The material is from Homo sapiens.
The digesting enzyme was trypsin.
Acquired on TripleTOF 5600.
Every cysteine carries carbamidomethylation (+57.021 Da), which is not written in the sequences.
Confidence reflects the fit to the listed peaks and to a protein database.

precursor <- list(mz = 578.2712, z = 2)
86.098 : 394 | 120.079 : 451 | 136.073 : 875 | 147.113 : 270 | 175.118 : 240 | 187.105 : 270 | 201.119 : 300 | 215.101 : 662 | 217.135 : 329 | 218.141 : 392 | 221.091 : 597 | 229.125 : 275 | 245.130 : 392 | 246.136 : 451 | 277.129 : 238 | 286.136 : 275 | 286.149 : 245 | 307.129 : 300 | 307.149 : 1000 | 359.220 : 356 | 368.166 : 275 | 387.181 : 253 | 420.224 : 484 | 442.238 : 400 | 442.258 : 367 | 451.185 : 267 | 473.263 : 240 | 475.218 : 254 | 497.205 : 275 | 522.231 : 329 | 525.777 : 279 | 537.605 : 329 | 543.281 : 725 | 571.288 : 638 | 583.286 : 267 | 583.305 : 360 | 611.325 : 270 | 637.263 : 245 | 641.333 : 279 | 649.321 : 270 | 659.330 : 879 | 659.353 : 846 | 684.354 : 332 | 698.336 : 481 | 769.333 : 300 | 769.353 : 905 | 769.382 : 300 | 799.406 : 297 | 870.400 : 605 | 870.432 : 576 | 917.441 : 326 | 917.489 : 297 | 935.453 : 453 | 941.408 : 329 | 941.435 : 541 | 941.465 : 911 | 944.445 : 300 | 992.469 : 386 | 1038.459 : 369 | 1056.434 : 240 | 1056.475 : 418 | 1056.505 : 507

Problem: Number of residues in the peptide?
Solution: A total of 10 residues.

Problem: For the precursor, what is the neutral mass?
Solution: From (m/z − 1.00728) × 2 we get 1154.528 Da.

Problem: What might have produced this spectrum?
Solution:
- VDATADYICK	confident, 99%

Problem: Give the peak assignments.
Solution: 307.149 [y2], 769.353 [y6], 136.073 [immonium Y], 215.101 [b2], 870.400 [y7], 941.435 [y8], 420.224 [y3], 1056.475 [y9], 86.098 [immonium L/I], 1038.459 [y9-18], 286.136 [b3], 147.113 [y1], 187.105 [a2], 583.286 [y4], 387.181 [b4]